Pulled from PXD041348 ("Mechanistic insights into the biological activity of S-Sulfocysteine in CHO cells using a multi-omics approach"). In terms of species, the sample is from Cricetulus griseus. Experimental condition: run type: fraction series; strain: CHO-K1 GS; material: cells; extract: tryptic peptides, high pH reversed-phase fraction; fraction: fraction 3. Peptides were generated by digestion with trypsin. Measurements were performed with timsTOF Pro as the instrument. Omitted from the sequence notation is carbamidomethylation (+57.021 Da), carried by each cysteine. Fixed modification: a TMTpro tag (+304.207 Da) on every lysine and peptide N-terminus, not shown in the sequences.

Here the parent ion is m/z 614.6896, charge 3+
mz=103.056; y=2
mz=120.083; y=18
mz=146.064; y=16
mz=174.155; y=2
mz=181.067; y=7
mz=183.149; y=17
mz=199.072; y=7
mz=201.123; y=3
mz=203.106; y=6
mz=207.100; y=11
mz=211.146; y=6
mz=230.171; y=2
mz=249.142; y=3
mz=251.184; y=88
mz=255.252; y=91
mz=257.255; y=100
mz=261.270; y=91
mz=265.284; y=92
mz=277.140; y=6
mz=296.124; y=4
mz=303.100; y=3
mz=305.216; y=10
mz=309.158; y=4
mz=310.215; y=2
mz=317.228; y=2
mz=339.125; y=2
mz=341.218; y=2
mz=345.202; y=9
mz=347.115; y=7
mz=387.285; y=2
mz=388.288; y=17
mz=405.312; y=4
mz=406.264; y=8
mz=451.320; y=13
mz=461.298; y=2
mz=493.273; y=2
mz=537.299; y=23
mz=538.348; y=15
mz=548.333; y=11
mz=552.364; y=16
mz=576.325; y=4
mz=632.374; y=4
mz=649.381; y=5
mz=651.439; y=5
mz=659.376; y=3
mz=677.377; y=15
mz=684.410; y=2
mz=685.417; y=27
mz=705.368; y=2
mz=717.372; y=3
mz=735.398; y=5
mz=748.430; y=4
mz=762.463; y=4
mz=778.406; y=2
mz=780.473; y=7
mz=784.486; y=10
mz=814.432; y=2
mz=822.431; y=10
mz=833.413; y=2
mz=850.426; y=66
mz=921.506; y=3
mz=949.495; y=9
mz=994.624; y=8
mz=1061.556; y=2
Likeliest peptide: TMPTDVLEVTK
Confidence: confident
Other candidates: none
Chemical formula: C69[13C]14H142N14[15N]4O25S
Backbone bonds with an ion: 9 of 10
Protein's organism: Cricetulus griseus
Neutral mass: 1841.047 Da
Cleavage: one end was not made by the enzyme
Fragment assignments:
mz=103.056; y=2; ann=?
mz=120.083; y=18; ann=?
mz=146.064; y=16; ann=?
mz=174.155; y=2; ann=?
mz=181.067; y=7; ann=?
mz=183.149; y=17; ann=?
mz=199.072; y=7; ann=?
mz=201.123; y=3; ann=?
mz=203.106; y=6; ann=?
mz=207.100; y=11; ann=?
mz=211.146; y=6; ann=?
mz=230.171; y=2; ann=?
mz=249.142; y=3; ann=?
mz=251.184; y=88; ann=?
mz=255.252; y=91; ann=?
mz=257.255; y=100; ann=?
mz=261.270; y=91; ann=?
mz=265.284; y=92; ann=?
mz=277.140; y=6; ann=?
mz=296.124; y=4; ann=?
mz=303.100; y=3; ann=?
mz=305.216; y=10; ann=?
mz=309.158; y=4; ann=?
mz=310.215; y=2; ann=?
mz=317.228; y=2; ann=?
mz=339.125; y=2; ann=?
mz=341.218; y=2; ann=?
mz=345.202; y=9; ann=?
mz=347.115; y=7; ann=?
mz=387.285; y=2; ann=?
mz=388.288; y=17; ann=?
mz=405.312; y=4; ann=?
mz=406.264; y=8; ann=b1
mz=451.320; y=13; ann=y1
mz=461.298; y=2; ann=?
mz=493.273; y=2; ann=?
mz=537.299; y=23; ann=b2
mz=538.348; y=15; ann=?
mz=548.333; y=11; ann=?
mz=552.364; y=16; ann=y2
mz=576.325; y=4; ann=?
mz=632.374; y=4; ann=?
mz=649.381; y=5; ann=?
mz=651.439; y=5; ann=y3
mz=659.376; y=3; ann=?
mz=677.377; y=15; ann=?
mz=684.410; y=2; ann=?
mz=685.417; y=27; ann=?
mz=705.368; y=2; ann=?
mz=717.372; y=3; ann=?
mz=735.398; y=5; ann=b4
mz=748.430; y=4; ann=?
mz=762.463; y=4; ann=y4-18
mz=778.406; y=2; ann=?
mz=780.473; y=7; ann=y4
mz=784.486; y=10; ann=?
mz=814.432; y=2; ann=?
mz=822.431; y=10; ann=a5
mz=833.413; y=2; ann=?
mz=850.426; y=66; ann=b5
mz=921.506; y=3; ann=?
mz=949.495; y=9; ann=b6
mz=994.624; y=8; ann=?
mz=1061.556; y=2; ann=?